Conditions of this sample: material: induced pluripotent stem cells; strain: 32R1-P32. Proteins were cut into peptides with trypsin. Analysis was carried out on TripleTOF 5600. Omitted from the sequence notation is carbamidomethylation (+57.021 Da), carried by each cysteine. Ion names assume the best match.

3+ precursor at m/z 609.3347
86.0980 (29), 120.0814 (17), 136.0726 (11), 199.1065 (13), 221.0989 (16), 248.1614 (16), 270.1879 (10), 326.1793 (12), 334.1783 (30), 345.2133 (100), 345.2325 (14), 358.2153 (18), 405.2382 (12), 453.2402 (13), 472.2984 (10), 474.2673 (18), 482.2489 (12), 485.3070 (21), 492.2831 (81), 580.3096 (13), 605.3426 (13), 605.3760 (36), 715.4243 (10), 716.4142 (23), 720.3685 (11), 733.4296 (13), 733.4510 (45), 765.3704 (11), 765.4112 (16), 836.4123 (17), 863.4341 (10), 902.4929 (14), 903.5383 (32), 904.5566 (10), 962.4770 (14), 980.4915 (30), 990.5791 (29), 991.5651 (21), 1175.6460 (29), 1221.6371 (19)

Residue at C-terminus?
It is lysine (K).

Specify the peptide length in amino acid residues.
Residues: 18.

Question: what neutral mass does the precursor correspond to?
1824.982 Da [(m/z − 1.00728) × 3].

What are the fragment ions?
248.1614 -> y(2)+ +TK | 345.2133 -> y(3)+ +P | 492.2831 -> y(4)+ +F | 605.3760 -> y(5)+ +I | 733.4296 -> y(6)+ +Q | 903.5383 -> y(8)+ +GL | 990.5791 -> y(9)+ +S | 1175.6460 -> y(12)+ +GGA | 334.1783 -> b(3)+ +YGL | 580.3096 -> b(5)+ +VF | 765.4112 -> b(8)+ +AGG | 980.4915 -> b(11)+ +ASG | 1221.6371 -> b(13)+ +LQ | 474.2673 -> y(4)-H2O+ | 715.4243 -> y(6)-H2O+ | 716.4142 -> y(6)-NH3+ | 358.2153 -> y(6)-H2O++ | 962.4770 -> b(11)-H2O+ | 86.0980 -> imm(L/I) | 120.0814 -> imm(F)

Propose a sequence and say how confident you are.
YGLVFAGGASGLQIFPTK (prob. 99%)